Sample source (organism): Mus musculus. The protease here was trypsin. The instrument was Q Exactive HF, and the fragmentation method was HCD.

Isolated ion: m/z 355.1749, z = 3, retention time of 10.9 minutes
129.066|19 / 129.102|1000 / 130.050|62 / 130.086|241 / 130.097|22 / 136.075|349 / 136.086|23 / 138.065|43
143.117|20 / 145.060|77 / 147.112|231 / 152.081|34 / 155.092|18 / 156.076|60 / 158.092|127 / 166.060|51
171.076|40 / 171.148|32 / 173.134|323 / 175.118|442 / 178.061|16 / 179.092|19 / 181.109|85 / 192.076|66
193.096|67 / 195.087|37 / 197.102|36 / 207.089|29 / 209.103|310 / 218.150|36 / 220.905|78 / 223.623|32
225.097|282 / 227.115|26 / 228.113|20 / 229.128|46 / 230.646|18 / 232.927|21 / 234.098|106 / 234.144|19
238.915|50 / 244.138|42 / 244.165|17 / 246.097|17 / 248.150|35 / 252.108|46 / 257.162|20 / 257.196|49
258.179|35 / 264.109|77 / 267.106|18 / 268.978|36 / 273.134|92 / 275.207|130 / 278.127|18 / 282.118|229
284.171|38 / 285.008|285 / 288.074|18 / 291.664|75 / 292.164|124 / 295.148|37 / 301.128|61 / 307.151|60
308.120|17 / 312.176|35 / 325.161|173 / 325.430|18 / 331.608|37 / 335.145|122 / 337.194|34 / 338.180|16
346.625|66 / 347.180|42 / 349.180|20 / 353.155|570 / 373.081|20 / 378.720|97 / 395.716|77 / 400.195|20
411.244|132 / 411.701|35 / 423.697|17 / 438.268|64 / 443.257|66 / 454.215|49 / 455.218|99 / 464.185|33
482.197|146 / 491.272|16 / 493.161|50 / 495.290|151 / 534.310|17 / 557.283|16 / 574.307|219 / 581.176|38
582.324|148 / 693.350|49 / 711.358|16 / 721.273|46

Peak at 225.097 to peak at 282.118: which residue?
The interval measures 57.021 and matches glycine (G), residue mass 57.021.

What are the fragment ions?
y(1) +K = 147.112 | y(2) +K = 275.207 | y(3) +Y = 438.268 | y(4) +G = 495.290 | y(4)^2 = 248.150 | y(5) +S = 582.324 | y(5)^2 = 291.664 | y(6) +E = 711.358 | b(2) +HS = 225.097 | b(3) +G = 282.118 | b(4) +A = 353.155 | b(5) +E = 482.197 | y(1)-H2O = 129.102 | y(1)-NH3 = 130.086 | y(2)-H2O = 257.196 | y(2)-NH3 = 258.179 | y(6)-H2O = 693.350 | y(6)-H2O^2 = 347.180 | y(8)-NH3^2 = 411.701 | y(9)-NH3^2 = 455.218 | b(2)-H2O = 207.089 | b(3)-H2O = 264.109 | b(4)-H2O = 335.145 | b(5)-H2O = 464.185 | a(2) = 197.102 | a(4) = 325.161 | int. SGY = 308.120 | imm. Y = 136.075

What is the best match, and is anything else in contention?
  HSGAESGYKK (99%)